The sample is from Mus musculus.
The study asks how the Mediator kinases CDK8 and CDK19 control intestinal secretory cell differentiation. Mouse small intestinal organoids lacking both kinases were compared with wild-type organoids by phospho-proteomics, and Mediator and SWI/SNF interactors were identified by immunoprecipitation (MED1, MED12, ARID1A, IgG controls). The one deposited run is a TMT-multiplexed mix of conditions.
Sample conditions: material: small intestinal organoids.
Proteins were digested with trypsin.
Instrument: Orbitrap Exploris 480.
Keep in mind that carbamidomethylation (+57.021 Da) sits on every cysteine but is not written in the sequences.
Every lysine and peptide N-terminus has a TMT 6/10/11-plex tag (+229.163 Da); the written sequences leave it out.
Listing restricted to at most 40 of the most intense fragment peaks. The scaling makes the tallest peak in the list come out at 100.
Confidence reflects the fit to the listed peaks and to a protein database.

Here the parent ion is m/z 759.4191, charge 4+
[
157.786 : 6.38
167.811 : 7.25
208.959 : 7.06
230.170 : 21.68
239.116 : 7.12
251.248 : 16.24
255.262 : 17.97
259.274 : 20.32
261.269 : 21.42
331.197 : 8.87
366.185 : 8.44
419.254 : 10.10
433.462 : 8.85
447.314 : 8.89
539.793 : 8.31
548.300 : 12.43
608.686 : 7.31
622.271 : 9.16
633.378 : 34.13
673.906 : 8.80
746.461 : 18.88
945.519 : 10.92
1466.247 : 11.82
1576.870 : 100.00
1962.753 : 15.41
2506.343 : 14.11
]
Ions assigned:
230.170	cleaved tag
447.314	y2+
548.300	b3+
673.906	b8++
1576.870	b10+
Candidates, best first: {"NGFIQSLKDDPSQSAN(+0.98)LLAEAK": "about even, 40%", "NGFIQSLKDDPSQ(+0.98)SANLLAEAK": "less likely, 15%"}